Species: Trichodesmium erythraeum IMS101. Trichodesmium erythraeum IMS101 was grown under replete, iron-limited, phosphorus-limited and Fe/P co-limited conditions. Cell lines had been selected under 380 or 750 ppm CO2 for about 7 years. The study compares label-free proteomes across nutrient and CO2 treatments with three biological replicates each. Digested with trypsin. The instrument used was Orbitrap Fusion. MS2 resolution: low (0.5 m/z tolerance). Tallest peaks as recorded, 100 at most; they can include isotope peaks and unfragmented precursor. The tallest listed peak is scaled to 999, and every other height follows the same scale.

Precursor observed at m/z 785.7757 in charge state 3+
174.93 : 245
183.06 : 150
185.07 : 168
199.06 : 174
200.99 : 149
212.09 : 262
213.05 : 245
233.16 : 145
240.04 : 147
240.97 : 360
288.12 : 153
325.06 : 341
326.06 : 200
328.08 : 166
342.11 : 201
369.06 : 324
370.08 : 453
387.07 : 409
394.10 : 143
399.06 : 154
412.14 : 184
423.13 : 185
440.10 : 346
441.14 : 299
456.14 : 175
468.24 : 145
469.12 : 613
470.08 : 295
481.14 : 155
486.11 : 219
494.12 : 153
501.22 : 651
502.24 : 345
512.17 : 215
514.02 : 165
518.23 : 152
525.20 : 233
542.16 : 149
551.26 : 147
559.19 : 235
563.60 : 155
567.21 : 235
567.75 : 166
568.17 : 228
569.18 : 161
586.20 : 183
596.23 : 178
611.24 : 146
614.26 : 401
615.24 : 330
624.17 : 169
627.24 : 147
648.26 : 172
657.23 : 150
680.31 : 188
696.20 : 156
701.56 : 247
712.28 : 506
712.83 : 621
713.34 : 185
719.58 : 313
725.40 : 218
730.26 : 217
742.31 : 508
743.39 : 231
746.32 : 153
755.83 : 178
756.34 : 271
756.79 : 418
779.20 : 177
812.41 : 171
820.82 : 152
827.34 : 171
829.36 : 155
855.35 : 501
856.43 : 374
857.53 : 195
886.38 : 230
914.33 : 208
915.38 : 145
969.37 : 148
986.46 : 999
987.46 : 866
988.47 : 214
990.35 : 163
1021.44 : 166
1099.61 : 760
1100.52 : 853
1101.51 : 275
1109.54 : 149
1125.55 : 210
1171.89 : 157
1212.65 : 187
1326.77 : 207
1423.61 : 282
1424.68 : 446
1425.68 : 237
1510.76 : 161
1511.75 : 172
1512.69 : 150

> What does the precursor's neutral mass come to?
Take the m/z, subtract 1.00728, multiply what remains by 3, and you get 2354.305 Da.

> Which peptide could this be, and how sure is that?
QEEVVLFSPNLLMLQLPTKR
Reliability: 99%

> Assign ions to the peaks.
y8	986.46
y9	1099.61
y4	501.22
y12++	712.83
b4-NH3	469.12
y6	742.31
y7	855.35
b3	387.07
y5	614.26
b2-NH3	240.97
b3-H2O	369.06
y13++	756.34
y1	174.93
b5-H2O	567.21
y6 isotope	743.39
y15++	886.38
b4	486.11
b8-H2O	914.33
y11	1326.77
y10	1212.65
y5-H2O	596.23
y13 isotope	1511.75
b7-H2O	827.34
y13	1510.76
y14++	829.36

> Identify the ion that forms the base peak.
The m/z 986.46 peak is y8, meaning the last 8 residues (MLQLPTKR), charge 1+.

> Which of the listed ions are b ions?
b3 and b4.